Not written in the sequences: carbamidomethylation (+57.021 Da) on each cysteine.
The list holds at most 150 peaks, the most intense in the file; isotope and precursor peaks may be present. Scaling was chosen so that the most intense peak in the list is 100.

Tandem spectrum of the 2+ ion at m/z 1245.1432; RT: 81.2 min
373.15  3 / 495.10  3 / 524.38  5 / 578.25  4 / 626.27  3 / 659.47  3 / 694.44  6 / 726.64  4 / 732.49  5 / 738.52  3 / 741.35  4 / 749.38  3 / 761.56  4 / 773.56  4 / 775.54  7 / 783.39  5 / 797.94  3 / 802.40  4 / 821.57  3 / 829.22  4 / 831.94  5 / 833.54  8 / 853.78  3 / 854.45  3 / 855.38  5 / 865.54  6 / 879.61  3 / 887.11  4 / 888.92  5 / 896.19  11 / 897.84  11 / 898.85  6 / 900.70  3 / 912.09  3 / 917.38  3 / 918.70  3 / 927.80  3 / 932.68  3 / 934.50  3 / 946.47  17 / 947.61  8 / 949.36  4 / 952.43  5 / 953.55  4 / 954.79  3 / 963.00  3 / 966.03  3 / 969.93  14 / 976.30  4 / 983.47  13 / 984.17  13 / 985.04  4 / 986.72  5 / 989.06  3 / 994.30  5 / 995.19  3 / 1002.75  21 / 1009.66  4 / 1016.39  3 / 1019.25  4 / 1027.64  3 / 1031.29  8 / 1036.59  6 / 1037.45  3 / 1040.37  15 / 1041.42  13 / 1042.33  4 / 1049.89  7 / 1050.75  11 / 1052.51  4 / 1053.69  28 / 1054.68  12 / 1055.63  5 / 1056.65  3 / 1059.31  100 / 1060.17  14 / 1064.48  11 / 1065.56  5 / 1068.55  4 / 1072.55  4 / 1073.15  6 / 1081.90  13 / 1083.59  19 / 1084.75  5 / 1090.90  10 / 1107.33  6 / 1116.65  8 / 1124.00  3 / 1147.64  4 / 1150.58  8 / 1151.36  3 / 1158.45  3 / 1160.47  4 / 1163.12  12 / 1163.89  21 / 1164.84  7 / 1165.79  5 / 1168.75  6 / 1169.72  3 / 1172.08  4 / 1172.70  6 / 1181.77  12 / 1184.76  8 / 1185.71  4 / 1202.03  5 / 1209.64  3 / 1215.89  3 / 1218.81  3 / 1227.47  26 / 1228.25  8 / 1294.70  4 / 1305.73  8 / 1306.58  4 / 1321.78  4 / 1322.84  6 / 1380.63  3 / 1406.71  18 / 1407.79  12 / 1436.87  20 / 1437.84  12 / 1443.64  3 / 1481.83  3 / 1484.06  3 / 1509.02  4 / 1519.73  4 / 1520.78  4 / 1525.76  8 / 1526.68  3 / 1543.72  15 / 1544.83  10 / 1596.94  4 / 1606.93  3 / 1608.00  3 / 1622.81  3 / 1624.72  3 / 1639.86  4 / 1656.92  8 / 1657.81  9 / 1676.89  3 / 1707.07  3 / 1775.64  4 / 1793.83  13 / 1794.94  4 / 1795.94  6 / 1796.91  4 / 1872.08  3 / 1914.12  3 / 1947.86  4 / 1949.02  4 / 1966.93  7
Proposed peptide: SAVDLPIHLHTHDTSGNGLLTYK (99%)
Modified residues: none; Source protein: Pyruvate carboxylase (pycA, A0A0H3JRU9); Organism: Staphylococcus aureus; Stretches of unproven order: S1-D4, P6-I7, G16-N17, G18-L19, Y22-K23
Identified fragments: 524.38 y4, 694.44 y6, 865.54 y8, 952.43 y9, 1053.69 y10, 1305.73 y12, 1406.71 y13, 1543.72 y14, 1656.92 y15, 1793.83 y16, 897.84 y16 2+, 1002.75 y18 2+, 1059.31 y19 2+, 373.15 b4, 833.54 b8, 946.47 b9, 1083.59 b10, 1184.76 b11, 1321.78 b12, 1436.87 b13, 1624.72 b15, 1795.94 b17, 983.47 b19 2+, 1040.37 b20 2+, 1090.90 b21 2+, 934.50 y9-H2O, 1150.58 y11-H2O, 1525.76 y14-H2O, 1639.86 y15-NH3, 1519.73 b14-H2O, 947.61 b9 M+1, 953.55 y9 M+1, 1054.68 y10 M+1, 1084.75 b10 M+1, 1185.71 b11 M+1, 1306.58 y12 M+1, 1407.79 y13 M+1, 1437.84 b13 M+1, 1544.83 y14 M+1, 1657.81 y15 M+1, 1794.94 y16 M+1, 1796.91 b17 M+1

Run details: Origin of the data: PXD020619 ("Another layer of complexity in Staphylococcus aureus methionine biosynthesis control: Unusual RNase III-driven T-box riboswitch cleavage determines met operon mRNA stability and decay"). Source species: Staphylococcus aureus subsp. aureus str. Newman. Conditions of this sample: strain: Newman; material: cells; medium: chemically defined medium without methionine; treatment: methionine addition after methionine deprivation; dose: 10 mM methionine; time: 60 min after methionine addition; method: Orbitrap Elite, label-free. The protease used was trypsin. Spectra were acquired by CID fragmentation. Fragment m/z values are accurate only to about 0.5.